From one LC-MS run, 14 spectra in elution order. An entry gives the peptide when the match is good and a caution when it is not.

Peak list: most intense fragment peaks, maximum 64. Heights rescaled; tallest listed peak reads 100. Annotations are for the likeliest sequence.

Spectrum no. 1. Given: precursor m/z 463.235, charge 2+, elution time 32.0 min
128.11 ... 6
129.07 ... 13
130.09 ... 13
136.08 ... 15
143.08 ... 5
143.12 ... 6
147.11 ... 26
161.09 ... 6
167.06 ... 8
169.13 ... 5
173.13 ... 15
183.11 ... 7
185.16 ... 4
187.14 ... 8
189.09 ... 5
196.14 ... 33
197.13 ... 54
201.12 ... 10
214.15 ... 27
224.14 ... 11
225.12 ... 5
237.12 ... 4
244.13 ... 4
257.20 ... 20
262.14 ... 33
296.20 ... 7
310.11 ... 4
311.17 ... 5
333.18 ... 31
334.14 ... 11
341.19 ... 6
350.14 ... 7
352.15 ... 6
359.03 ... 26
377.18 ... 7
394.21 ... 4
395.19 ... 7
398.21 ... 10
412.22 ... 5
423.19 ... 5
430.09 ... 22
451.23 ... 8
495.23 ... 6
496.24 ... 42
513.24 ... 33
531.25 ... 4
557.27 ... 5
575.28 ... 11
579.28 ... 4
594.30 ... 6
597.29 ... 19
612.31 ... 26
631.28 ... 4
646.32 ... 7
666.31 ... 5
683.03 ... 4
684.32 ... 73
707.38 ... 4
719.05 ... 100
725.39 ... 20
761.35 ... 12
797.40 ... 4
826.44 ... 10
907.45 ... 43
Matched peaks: y1 = 147.11 | y2 = 262.14 | y3 = 333.18 | y4 = 496.24 | y5 = 597.29 | y6 = 684.32 | y7 = 797.40 | y1-NH3 = 130.09 | y2-H2O = 244.13 | y6-H2O = 666.31 | b2-H2O = 224.14 | b2-NH3 = 225.12 | b3-H2O = 311.17 | b4-H2O = 412.22 | b5-H2O = 575.28 | b6-H2O = 646.32 | b7-H2O = 761.35 | a2 = 214.15 | internal STY-H2O = 334.14 | internal YAD = 350.14 | internal STY = 352.15 | internal STYA = 423.19 | imm(Y) = 136.08
Peptide: QISTYADK (very high)
From protein: ATP synthase subunit b (g.19717, A0A1B6FY04)

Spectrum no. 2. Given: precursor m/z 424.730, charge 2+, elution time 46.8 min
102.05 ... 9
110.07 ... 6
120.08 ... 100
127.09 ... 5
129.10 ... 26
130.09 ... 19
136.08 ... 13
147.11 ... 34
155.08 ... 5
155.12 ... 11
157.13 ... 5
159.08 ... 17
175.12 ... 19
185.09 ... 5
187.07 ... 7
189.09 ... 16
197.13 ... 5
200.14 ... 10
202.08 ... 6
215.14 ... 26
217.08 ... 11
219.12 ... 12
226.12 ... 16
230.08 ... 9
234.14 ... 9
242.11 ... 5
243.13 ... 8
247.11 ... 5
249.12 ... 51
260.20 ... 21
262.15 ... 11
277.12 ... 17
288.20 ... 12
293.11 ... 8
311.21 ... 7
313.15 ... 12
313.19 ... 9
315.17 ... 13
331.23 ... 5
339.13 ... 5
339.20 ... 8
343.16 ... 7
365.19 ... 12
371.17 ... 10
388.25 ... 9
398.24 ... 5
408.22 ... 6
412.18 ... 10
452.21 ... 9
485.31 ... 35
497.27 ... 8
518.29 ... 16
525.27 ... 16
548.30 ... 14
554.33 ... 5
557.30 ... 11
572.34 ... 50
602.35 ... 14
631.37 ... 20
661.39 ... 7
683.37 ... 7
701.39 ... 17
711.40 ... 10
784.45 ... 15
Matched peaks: y1 = 147.11 | y2 = 260.20 | y3 = 331.23 | y4 = 388.25 | y5 = 485.31 | y6 = 572.34 | b2 = 277.12 | y1-H2O = 129.10 | y1-NH3 = 130.09 | y6-H2O = 554.33 | y7-H2O = 683.37 | a2 = 249.12 | internal PG-CO = 127.09 | internal PG = 155.08 | internal SP = 185.09 | internal ES-CO = 189.09 | internal ES = 217.08 | internal PGA = 226.12 | internal SPG = 242.11 | internal SPGA = 313.15 | internal PGAL = 339.20 | imm(E) = 102.05 | imm(F) = 120.08
Peptide: FESPGALK (very high)

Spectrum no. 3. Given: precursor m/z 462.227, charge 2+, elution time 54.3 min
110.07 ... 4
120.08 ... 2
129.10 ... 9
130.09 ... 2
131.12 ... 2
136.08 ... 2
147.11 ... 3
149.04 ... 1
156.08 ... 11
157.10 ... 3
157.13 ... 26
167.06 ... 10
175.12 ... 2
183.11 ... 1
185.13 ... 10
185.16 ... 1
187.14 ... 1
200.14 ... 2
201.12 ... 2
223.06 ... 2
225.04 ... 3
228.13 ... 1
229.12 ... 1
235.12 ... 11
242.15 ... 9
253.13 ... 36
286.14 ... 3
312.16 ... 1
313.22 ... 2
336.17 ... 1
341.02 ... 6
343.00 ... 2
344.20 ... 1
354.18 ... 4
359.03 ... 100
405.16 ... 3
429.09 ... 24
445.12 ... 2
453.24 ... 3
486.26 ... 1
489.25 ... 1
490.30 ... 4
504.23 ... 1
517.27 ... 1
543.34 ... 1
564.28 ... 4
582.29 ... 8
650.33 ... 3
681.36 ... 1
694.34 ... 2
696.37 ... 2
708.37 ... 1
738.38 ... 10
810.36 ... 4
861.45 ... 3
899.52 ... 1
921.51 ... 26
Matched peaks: y1 = 147.11 | y4 = 490.30 | y5 = 650.33 | y6 = 810.36 | y1-H2O = 129.10 | y1-NH3 = 130.09 | imm(F) = 120.08
Peptide: LC[Carbamidomethyl]C[Carbamidomethyl]PFVK (high)
From protein: Uncharacterized protein (g.46429, A0A1B6GD24)

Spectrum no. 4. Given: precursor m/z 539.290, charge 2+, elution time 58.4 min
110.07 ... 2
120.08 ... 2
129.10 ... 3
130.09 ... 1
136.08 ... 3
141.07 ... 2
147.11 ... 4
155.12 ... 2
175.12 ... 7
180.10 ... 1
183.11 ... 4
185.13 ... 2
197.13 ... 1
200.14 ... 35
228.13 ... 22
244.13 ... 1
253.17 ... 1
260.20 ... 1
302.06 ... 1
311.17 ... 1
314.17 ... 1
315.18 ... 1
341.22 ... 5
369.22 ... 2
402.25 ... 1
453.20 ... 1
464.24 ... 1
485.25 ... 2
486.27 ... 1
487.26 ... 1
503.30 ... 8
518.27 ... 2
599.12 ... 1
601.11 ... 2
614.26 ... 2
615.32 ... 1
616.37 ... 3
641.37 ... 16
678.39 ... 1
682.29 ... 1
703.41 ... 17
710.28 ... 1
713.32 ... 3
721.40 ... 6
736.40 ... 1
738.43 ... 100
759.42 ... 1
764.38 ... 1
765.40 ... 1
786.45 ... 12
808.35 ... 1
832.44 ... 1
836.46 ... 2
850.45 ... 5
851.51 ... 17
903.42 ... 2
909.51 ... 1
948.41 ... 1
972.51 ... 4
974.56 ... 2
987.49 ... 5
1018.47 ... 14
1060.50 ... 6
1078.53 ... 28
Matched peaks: y1 = 175.12 | y3 = 402.25 | y4 = 503.30 | y5 = 616.37 | y6 = 703.41 | y7 = 850.45 | b2 = 228.13 | y4-NH3 = 486.27 | y7-CH4SO = 786.45 | y7-H2O = 832.44 | b3-CH4SO = 311.17 | a2 = 200.14
Peptide: NLM[Oxidation]SITLNR (very high)
From protein: Major facilitator superfamily (MFS) profile domain-containing protein (g.13611, A0A1B6EXG4)
Another precursor seems to contribute: NIIPPQQLR/2 at m/z 539.82, with b3 = 341.22 | y5 = 641.37 | y6 = 738.43 | y7 = 851.51

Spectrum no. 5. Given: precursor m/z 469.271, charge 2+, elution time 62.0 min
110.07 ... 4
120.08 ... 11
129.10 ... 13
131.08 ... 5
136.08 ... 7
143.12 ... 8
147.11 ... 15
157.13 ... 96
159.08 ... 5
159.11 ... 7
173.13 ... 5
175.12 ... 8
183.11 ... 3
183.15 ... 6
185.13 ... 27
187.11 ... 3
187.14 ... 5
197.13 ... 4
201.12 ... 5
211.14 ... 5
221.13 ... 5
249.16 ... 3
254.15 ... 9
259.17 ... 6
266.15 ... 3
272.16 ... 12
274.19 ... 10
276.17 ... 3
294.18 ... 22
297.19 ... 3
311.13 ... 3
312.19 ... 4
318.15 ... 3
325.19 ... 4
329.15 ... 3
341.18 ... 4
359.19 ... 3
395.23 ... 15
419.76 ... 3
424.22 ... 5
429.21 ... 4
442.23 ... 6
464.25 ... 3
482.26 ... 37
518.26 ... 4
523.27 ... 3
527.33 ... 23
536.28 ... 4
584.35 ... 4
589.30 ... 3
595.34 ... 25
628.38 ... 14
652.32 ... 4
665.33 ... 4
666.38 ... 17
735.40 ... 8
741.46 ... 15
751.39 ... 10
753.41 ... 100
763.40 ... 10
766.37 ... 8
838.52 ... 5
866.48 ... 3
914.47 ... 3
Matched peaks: y1 = 147.11 | y2 = 294.18 | y3 = 395.23 | y4 = 482.26 | y5 = 595.34 | y6 = 666.38 | y7 = 753.41 | b2 = 185.13 | b3 = 272.16 | y1-H2O = 129.10 | y2-H2O = 276.17 | y4-H2O = 464.25 | y7-H2O = 735.40 | b3-H2O = 254.15 | b4-H2O = 325.19 | a2 = 157.13 | internal SA-CO = 131.08 | internal SA = 159.08 | internal LS-CO = 173.13 | internal LS-H2O = 183.11 | internal LS = 201.12 | internal SAIS = 359.19 | imm(F) = 120.08
Peptide: ALSAISTFK (very high)
From protein: glutamate dehydrogenase [NAD(P)(+)] (g.3132, A0A1B6F5T7)
Another precursor seems to contribute: VPLTPLAAR/2 at m/z 469.30, with y1 = 175.12 | b2 = 197.13 | y5 = 527.33 | y6 = 628.38 | y7 = 741.46 | y8 = 838.52

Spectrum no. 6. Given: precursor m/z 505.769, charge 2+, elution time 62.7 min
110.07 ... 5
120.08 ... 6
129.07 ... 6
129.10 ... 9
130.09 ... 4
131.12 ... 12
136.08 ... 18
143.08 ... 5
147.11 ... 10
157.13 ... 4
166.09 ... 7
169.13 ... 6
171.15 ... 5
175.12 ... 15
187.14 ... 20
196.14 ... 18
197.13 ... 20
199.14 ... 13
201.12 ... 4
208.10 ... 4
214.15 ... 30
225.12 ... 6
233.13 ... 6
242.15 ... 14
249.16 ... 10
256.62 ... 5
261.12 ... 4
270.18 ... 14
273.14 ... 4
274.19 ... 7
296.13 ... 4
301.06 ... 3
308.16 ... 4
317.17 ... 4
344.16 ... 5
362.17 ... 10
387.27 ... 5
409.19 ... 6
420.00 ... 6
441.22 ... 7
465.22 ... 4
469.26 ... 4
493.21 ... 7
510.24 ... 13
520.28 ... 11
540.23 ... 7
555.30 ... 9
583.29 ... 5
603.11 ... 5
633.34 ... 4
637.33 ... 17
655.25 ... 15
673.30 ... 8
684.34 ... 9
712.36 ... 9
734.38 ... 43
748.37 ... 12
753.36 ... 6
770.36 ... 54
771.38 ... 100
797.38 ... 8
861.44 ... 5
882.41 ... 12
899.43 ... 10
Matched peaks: y1 = 175.12 | y5 = 637.33 | y6 = 734.38 | a2 = 249.16 | imm(Y) = 136.08
Peptide: YLPGEIYR (high)
From protein: Uncharacterized protein (g.19626, A0A1B6G1C7)
Another precursor seems to contribute: QIPYTMMK/2 at m/z 506.25, with y1 = 147.11 | b2 = 242.15 | y3 = 409.19 | y4 = 510.24 | y5 = 673.30 | y6 = 770.36

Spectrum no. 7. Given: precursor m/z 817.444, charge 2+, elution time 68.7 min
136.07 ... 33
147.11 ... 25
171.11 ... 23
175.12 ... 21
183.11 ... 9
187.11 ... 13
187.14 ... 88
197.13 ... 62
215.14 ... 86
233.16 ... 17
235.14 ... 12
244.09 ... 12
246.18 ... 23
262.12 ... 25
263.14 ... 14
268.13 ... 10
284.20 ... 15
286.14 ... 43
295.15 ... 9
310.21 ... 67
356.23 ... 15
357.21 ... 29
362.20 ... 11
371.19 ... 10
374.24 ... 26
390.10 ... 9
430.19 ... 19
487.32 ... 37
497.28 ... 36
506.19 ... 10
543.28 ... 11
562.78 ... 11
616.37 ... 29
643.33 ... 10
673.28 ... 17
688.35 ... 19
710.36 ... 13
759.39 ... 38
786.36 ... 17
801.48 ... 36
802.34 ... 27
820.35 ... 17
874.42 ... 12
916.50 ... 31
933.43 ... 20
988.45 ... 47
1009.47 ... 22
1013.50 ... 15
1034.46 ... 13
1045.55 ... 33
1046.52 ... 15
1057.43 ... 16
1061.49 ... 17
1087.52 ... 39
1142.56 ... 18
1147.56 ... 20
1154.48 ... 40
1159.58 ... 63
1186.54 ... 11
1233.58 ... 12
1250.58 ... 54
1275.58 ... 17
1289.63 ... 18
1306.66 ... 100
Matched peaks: y1 = 147.11 | y2 = 246.18 | y3 = 374.24 | y4 = 487.32 | y5 = 616.37 | y7 = 801.48 | y8 = 916.50 | y9 = 1045.55 | y10 = 1159.58 | y11 = 1306.66 | y12^2+ = 710.36 | b2 = 215.14 | b10 = 1147.56 | y3-NH3 = 357.21 | y10-NH3 = 1142.56 | y11-NH3 = 1289.63 | b2-H2O = 197.13 | b3-H2O = 310.21 | a2 = 187.14 | internal NE = 244.09 | internal FN = 262.12 | internal TIF = 362.20 | internal EIQ = 371.19 | internal EDGK = 430.19 | internal FNED = 506.19
Peptide: ITIFNEDGKEIQVK (very high)
From protein: cAMP-dependent protein kinase type II regulatory subunit (g.43130, A0A1B6ENV6)
Another precursor seems to contribute: LGDVYVNDAFGTAHR/2 at m/z 817.90, with b2 = 171.11 | y1 = 175.12 | b3 = 286.14 | y6 = 688.35 | y7 = 759.39 | y8 = 874.42 | y9 = 988.45 | y10 = 1087.52

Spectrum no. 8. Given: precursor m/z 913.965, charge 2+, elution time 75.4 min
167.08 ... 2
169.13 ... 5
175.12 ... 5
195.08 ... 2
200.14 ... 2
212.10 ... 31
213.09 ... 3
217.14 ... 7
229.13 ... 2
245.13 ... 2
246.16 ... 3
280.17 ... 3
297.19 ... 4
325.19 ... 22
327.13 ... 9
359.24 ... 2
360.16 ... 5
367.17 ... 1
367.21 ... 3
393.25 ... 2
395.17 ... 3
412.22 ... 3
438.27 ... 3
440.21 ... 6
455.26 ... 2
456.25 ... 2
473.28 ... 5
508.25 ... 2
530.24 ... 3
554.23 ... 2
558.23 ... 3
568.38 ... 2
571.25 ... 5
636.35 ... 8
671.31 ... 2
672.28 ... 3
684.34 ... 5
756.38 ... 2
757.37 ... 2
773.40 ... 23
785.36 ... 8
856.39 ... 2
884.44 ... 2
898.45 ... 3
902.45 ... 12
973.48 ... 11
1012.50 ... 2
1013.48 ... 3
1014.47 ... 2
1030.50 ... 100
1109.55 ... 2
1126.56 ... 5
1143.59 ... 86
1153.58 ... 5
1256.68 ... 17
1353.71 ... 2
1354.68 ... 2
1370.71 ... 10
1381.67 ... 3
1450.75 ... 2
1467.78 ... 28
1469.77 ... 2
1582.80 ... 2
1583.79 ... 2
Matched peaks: y1 = 175.12 | y2 = 246.16 | y3 = 359.24 | y4 = 473.28 | y5 = 636.35 | y6 = 773.40 | y7 = 902.45 | y8 = 973.48 | y9 = 1030.50 | y10 = 1143.59 | y11 = 1256.68 | y12 = 1370.71 | y13 = 1467.78 | y14 = 1582.80 | b2 = 245.13 | b3 = 360.16 | b5 = 571.25 | b6 = 684.34 | y2-NH3 = 229.13 | y4-NH3 = 456.25 | y6-NH3 = 756.38 | y7-H2O = 884.44 | y9-H2O = 1012.50 | y9-NH3 = 1013.48 | y10-NH3 = 1126.56 | y12-NH3 = 1353.71 | y13-NH3 = 1450.75 | b5-NH3 = 554.23 | a2 = 217.14 | internal PN = 212.10 | internal DP = 213.09 | internal PNI = 325.19 | internal DPN = 327.13 | internal GAEH = 395.17 | internal PNII = 438.27 | internal DPNI = 440.21 | y14 isotope = 1583.79
Peptide: IMDPNIIGAEHYNIAR (very high)
From protein: ATP synthase subunit beta (g.22941, A0A1B6ENI6)

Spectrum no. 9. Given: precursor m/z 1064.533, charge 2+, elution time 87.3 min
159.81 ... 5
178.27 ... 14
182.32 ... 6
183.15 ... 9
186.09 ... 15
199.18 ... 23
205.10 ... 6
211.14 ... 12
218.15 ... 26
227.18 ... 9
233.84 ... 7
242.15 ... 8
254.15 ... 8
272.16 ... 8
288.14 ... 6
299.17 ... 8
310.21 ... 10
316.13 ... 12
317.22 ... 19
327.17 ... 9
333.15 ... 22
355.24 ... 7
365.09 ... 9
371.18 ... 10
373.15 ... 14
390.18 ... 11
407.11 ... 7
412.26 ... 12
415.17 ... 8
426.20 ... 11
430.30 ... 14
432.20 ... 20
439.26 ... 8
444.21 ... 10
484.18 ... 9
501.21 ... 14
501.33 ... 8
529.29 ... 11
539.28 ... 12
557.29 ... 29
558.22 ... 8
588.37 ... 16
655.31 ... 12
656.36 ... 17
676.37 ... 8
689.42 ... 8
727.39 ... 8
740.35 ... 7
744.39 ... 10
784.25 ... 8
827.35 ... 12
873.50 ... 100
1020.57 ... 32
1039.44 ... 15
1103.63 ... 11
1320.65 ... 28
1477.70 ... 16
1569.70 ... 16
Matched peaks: y2 = 218.15 | y3 = 317.22 | y4 = 430.30 | y5 = 501.33 | y6 = 588.37 | y7 = 689.42 | y9 = 873.50 | y10 = 1020.57 | b2 = 227.18 | b3 = 355.24 | b4 = 412.26 | y12-H2O^2+ = 655.31 | y13-CH4SO = 1320.65 | a2 = 199.18 | internal IQG = 299.17 | internal QGF = 333.15 | internal GC[Carbamidomethyl]M[Oxidation] = 365.09 | internal QGFG = 390.18 | internal PSTSA = 444.21
Peptide: LIQGFGQGC[Carbamidomethyl]M[Oxidation]FPSTSALVAK (moderate) / IIQGFGQGC[Carbamidomethyl]M[Oxidation]FPSTSALVAK (very low)

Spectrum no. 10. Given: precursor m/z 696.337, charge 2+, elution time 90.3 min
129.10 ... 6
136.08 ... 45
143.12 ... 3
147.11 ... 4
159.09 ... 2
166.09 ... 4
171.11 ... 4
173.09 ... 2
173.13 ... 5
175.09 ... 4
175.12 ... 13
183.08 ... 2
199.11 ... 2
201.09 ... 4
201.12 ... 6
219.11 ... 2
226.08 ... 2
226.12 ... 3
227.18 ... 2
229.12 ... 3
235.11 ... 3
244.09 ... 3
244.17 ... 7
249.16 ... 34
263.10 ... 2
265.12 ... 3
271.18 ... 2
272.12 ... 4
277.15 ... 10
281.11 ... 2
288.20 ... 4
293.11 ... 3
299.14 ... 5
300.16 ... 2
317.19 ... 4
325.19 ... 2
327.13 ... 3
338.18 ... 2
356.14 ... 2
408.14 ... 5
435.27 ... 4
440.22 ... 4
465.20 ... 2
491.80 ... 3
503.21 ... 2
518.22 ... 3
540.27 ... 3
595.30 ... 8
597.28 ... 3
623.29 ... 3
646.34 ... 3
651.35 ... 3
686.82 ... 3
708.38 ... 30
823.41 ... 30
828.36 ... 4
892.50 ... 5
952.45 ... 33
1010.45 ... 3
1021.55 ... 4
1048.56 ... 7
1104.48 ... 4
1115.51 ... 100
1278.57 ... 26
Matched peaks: y1 = 175.12 | y2 = 288.20 | y3 = 435.27 | y4 = 595.30 | y5 = 708.38 | y6 = 823.41 | y7 = 952.45 | y8 = 1115.51 | y9 = 1278.57 | b2 = 277.15 | b3 = 440.22 | b8 = 1104.48 | y2-NH3 = 271.18 | a2 = 249.16 | internal DL-CO = 201.12 | internal DL = 229.12 | internal YE-CO = 265.12 | internal YE = 293.11 | internal YY-CO = 299.14 | internal YY = 327.13 | internal YED = 408.14 | imm(Y) = 136.08
Peptide: IYYEDLC[Carbamidomethyl]FIR (very high)
From protein: Peptidase M13 N-terminal domain-containing protein (g.31834, A0A1B6GFT8)

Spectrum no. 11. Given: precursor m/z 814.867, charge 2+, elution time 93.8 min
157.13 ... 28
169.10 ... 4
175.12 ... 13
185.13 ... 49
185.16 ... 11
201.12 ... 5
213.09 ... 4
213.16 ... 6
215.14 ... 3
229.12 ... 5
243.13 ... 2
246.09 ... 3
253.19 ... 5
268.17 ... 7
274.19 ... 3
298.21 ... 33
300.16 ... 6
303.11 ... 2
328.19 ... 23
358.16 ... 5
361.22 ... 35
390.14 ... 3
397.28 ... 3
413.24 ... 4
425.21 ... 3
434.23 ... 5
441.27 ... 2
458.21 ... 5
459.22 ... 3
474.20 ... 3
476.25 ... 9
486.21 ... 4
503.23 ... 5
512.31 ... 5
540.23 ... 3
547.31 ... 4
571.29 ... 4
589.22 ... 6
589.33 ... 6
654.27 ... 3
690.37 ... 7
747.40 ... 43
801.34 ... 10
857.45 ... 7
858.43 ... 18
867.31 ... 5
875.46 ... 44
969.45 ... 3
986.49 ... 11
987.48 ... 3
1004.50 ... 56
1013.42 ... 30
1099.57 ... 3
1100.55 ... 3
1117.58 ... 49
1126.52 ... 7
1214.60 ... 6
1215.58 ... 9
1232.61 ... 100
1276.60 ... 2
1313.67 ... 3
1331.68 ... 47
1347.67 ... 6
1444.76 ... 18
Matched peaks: y3 = 425.21 | y4 = 540.23 | y5 = 654.27 | y6 = 801.34 | y8 = 1013.42 | y9 = 1126.52 | b4 = 390.14 | b5 = 503.23 | b5-NH3 = 486.21
Peptide: SGMNLLPDFNDYDK (high)
From protein: EF-hand domain-containing protein (g.40042, A0A1B6FG69)
Another precursor seems to contribute: AILVDLEQGTLDSVR/2 at m/z 814.95, with y1 = 175.12 | b2 = 185.13 | y2 = 274.19 | b3 = 298.21 | y3 = 361.22 | b4 = 397.28 | y4 = 476.25 | b5 = 512.31 | y5 = 589.33 | y6 = 690.37 | y7 = 747.40 | y8 = 875.46 | y9 = 1004.50 | y10 = 1117.58 | y11 = 1232.61 | y12 = 1331.68 | y13 = 1444.76

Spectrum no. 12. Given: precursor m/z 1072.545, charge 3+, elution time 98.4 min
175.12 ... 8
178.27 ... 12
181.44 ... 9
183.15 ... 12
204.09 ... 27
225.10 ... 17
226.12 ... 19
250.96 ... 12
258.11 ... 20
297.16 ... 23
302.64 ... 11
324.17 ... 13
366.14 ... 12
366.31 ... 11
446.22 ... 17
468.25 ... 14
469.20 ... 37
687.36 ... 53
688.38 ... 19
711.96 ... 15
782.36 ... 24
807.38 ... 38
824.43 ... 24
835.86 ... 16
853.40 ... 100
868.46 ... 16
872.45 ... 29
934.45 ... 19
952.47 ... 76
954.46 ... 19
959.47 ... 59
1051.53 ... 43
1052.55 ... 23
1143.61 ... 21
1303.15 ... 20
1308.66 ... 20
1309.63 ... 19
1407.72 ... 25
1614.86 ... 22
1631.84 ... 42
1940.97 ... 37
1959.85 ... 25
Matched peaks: y6 = 687.36 | y7 = 824.43 | b2 = 225.10 | b3 = 324.17 | b7 = 782.36 | b8 = 853.40 | b9 = 952.47 | b10 = 1051.53 | b13 = 1308.66 | b14 = 1407.72 | y7-NH3 = 807.38 | y15-CH4SO = 1631.84 | b9-H2O = 934.45 | internal PQ = 226.12 | internal GAE = 258.11 | internal PQA = 297.16
Peptide: HSVELSEAVVGAEVLPQALLDM[Oxidation]SHPDQTVK (high)
From protein: Sperm-associated antigen 6 (g.19714, A0A1B6F7E2)

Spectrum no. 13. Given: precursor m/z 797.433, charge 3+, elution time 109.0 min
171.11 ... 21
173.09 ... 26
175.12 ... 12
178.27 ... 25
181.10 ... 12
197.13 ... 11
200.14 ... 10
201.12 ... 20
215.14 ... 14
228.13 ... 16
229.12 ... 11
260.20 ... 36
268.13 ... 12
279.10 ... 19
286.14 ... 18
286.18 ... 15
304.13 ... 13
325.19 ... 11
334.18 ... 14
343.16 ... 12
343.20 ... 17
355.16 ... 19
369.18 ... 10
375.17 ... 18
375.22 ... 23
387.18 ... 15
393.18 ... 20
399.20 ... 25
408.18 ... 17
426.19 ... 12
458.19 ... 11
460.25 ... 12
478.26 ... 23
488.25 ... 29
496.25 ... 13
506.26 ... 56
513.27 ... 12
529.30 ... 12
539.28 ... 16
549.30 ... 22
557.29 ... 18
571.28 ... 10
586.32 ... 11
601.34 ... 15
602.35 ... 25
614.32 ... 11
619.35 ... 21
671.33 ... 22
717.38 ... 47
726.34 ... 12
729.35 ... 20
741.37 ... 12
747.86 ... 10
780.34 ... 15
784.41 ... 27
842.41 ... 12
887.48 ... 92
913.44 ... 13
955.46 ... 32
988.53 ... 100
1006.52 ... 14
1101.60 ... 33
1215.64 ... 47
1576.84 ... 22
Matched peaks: y2 = 260.20 | y3 = 375.22 | y5 = 602.35 | y6 = 717.38 | y8 = 887.48 | y9 = 988.53 | y10 = 1101.60 | b2 = 173.09 | b3 = 286.18 | b4 = 343.20 | b5 = 506.26 | b6 = 619.35 | b4-H2O = 325.19 | b5-H2O = 488.25 | b6-H2O = 601.34 | internal LT-H2O = 197.13 | internal LN-CO = 200.14 | internal LD-CO = 201.12 | internal LT = 215.14 | internal LN = 228.13 | internal LD = 229.12 | internal PTS-H2O = 268.13 | internal PTS = 286.14 | internal IGY = 334.18 | internal TGLD = 387.18 | internal DNID = 458.19 | internal PTSSAL = 557.29
Peptide: TAIGYIPTSSALNLTGLDNIDLK (very high)
From protein: Phosphoenolpyruvate carboxykinase [GTP] (g.30617, A0A1B6EVH1)

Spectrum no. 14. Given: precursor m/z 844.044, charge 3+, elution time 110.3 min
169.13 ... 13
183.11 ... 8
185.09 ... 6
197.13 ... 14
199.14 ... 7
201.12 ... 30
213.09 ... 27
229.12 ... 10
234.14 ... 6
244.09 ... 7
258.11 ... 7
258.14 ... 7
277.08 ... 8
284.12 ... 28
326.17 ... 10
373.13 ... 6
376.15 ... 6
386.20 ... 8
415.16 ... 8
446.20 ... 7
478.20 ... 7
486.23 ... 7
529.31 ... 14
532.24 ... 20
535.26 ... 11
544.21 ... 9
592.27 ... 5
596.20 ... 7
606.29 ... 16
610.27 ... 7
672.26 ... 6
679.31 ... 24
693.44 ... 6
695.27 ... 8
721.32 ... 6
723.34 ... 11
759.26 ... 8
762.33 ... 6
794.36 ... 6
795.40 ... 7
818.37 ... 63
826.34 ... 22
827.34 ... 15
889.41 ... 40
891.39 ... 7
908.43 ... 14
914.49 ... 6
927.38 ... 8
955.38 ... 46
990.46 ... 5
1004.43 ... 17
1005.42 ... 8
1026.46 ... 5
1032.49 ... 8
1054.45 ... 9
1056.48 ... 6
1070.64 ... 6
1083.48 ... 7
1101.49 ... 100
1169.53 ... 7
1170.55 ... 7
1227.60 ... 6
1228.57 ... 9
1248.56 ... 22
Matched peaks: y4 = 535.26 | y5 = 606.29 | y6 = 721.32 | y7 = 818.37 | y8 = 889.41 | y9 = 1004.43 | y10 = 1101.49 | y11 = 1248.56 | b2 = 229.12 | b3 = 326.17 | b9 = 1054.45 | y2-NH3 = 258.14 | y3-H2O = 386.20 | y10-H2O = 1083.48 | b9-CH4SO = 990.46 | a2 = 201.12 | a9 = 1026.46 | internal PV-CO = 169.13 | internal PD-CO = 185.09 | internal PV = 197.13 | internal PD = 213.09 | internal EQ = 258.11 | internal M[Oxidation]E = 277.08 | internal PDA = 284.12 | internal M[Oxidation]EV = 376.15 | internal PDAM = 415.16 | internal PVYGD = 532.24 | internal PDAME = 544.21 | internal PVYGDF = 679.31
Peptide: DLPVYGDFM[Oxidation]EVFPDAPDAMEQK (very high)
From protein: Uncharacterized protein (g.16097, A0A1B6G5A7)

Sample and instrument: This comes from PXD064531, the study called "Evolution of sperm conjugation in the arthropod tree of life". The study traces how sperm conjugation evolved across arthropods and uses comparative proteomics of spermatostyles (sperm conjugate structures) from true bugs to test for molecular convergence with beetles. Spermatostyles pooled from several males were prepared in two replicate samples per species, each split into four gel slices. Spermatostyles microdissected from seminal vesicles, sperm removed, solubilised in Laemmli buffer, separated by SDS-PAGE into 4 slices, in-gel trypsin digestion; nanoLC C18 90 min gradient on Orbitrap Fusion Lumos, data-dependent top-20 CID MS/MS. Recorded for this sample: organism: Cuerna striata; material: spermatostyles (pooled from several males); extract: SDS-PAGE gel slice, in-gel tryptic digest; fraction: gel slice 3. Cleaved with trypsin. Spectra were acquired on Orbitrap Fusion Lumos.